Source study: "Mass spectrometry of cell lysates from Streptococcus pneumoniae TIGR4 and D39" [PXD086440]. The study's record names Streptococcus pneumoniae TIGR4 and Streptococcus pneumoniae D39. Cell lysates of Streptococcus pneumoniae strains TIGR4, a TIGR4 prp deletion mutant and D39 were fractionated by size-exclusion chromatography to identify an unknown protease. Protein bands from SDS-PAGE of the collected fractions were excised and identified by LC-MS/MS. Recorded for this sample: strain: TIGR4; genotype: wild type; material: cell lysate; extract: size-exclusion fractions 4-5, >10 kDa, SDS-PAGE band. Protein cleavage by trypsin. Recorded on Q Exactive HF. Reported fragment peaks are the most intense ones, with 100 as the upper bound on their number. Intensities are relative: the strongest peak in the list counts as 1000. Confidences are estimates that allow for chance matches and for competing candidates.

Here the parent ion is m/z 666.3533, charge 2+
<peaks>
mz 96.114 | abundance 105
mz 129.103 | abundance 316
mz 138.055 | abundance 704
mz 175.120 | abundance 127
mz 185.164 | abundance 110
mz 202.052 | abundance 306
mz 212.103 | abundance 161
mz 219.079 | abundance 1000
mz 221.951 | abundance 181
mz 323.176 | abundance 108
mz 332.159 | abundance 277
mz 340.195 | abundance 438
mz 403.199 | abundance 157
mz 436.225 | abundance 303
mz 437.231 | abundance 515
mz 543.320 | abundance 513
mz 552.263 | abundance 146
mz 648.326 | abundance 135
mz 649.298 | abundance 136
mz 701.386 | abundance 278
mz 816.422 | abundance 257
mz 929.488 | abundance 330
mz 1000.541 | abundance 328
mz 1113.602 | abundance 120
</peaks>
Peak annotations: y5 (543.320), y7 (701.386), y8 (816.422), y9 (929.488), y10 (1000.541), y11 (1113.602), b2 (219.079), b3 (332.159), b4 (403.199), y1-H2O (129.103), PN internal (212.103), PNK internal (340.195)
Suggested sequence: AM[Oxidation]IALDGTPNKGK
Posterior probability: 0.99
Modifications: oxidation on M2
Calculated mass: 1330.6915 Da
Error: +0.4 ppm
Explained intensity: 59%
Bond coverage: 6 of 12
Protein match: Enolase (eno, Q04KG2)
Protein's organism: Streptococcus pneumoniae
Observed mass: 1330.692 Da
Stretches of unproven order: A1-M2, G7-T8, P9-K13